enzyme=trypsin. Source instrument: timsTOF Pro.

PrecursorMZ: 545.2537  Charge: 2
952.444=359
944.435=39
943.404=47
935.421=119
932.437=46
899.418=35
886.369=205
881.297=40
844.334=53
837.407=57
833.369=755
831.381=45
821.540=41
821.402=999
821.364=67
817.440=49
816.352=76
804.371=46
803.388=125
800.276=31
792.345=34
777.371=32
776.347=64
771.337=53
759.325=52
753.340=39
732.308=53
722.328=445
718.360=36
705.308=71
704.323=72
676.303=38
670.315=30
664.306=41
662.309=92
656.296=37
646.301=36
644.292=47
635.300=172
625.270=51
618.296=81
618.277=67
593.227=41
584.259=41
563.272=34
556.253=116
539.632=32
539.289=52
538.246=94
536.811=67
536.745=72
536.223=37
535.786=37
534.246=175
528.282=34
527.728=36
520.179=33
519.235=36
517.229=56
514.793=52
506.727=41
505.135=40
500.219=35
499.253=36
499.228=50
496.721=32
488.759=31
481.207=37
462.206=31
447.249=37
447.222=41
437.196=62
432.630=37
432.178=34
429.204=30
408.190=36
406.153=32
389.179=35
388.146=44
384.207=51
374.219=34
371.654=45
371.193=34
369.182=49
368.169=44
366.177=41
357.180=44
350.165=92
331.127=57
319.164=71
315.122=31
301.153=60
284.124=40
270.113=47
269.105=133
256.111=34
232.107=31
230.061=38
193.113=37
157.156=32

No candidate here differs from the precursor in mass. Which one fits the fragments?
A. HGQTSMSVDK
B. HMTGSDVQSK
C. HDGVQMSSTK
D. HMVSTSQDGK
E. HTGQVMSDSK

Which one? D, HMVSTSQDGK. Matching the b and y ions to the spectrum gives 2 for A, 5 for B, 3 for C, 13 for D and 3 for E.

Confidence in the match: 0.99
Fragment assignments:
b2: 269.105
y3-H2O: 301.153
y3: 319.164
b3-H2O: 350.165
b3: 368.169
internal SQDG: 388.146
y4-H2O: 429.204
b4-H2O: 437.196
y4: 447.222
y5-NH3: 517.229
y5: 534.246
precursor-NH3 2+: 536.745
b5-H2O: 538.246
b5: 556.253
y6-NH3: 618.277
b6-H2O: 625.270
y6: 635.300
y7-H2O: 704.323
y7-NH3: 705.308
y7: 722.328
b7-H2O: 753.340
b7: 771.337
y8-H2O: 803.388
y8-NH3: 804.371
y8: 821.402
b8: 886.369
y9-NH3: 935.421
b9: 943.404
y9: 952.444